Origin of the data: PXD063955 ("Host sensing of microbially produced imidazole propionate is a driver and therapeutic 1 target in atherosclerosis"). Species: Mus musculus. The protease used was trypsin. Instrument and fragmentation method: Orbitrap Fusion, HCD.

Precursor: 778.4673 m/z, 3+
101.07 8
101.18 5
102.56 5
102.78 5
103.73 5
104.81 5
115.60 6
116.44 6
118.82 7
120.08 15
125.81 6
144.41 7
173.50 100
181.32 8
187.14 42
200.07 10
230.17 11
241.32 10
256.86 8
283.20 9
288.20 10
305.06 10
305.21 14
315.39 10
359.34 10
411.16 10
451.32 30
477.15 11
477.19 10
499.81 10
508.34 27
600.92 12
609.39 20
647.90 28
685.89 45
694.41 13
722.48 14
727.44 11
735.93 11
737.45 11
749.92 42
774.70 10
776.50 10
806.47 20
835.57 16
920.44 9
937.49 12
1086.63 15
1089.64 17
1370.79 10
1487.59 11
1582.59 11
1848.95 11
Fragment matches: 451.32 [y1 +K[TMTpro]]; 508.34 [y2 +G]; 609.39 [y3 +T]; 722.48 [y4 +L]; 835.57 [y5 +L]; 499.81 [b6(2+)]; 1370.79 [b10]; 685.89 [b10(2+)]; 749.92 [b11(2+) +Q]; 806.47 [b12(2+) +L]; 101.07 [imm Q]; 120.08 [imm F]; 305.21 [whole tag]
Peptide candidates:
1) [TMTpro]-RPVFPPLSGDQLLTGK[TMTpro] (90%)
Mass error: +1.6 ppm | Intensity explained: 34% | Cleavages seen: 7 of 15 | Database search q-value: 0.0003 | Source protein: RNA-binding protein PNO1 (Pno1, Q9CPS7) | Position in protein: 53-68 | Taxon: Mus musculus | Precursor neutral mass: 2332.380 Da